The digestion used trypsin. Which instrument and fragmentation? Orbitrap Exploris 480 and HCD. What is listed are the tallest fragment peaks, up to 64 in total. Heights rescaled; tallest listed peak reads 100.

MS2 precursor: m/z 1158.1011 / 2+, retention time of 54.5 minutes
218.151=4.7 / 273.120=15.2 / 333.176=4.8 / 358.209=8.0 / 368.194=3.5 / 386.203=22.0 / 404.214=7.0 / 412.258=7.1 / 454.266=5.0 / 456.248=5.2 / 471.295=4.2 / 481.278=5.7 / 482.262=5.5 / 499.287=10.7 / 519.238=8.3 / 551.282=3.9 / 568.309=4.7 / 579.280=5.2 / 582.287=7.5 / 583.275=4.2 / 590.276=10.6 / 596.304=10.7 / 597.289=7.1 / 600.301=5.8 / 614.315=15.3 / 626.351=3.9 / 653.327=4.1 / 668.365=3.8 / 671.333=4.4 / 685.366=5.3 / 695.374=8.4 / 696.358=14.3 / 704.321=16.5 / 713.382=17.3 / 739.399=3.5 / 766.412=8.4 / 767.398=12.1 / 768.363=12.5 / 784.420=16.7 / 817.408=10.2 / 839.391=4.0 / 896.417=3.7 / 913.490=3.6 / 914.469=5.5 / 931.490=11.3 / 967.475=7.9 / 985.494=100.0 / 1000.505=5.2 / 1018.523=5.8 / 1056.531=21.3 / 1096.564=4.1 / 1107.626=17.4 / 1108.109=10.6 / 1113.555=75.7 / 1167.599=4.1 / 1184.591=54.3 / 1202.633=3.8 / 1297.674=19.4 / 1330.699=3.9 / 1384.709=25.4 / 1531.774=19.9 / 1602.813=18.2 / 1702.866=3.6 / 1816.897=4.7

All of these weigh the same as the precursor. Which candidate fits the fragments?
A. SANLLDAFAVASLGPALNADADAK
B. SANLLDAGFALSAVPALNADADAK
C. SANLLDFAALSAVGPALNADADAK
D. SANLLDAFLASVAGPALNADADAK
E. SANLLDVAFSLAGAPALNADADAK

Candidate E. Matched ions (b and y): 14 for A, 14 for B, 14 for C, 16 for D and 26 for E.

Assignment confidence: near certain
Fragment matches: 218.151: y2+, 333.176: y3+, 404.214: y4+, 519.238: y5+, 590.276: y6+, 704.321: y7+, 817.408: y8+, 985.494: y10+, 1056.531: y11+, 1113.555: y12+, 1184.591: y13+, 1297.674: y14+, 1384.709: y15+, 1531.774: y16+, 1602.813: y17+, 1816.897: y19+, 273.120: b3+, 386.203: b4+, 499.287: b5+, 614.315: b6+, 713.382: b7+, 784.420: b8+, 931.490: b9+, 1018.523: b10+, 1202.633: b12+, 1330.699: b14+, 368.194: b4-H2O+, 481.278: b5-H2O+, 482.262: b5-NH3+, 596.304: b6-H2O+, 597.289: b6-NH3+, 695.374: b7-H2O+, 696.358: b7-NH3+, 766.412: b8-H2O+, 767.398: b8-NH3+, 914.469: b9-NH3+, 1000.505: b10-H2O+, 358.209: a4+, 471.295: a5+, 412.258: int(ANLL), 456.248: int(NLLD), 582.287: int(PALNAD)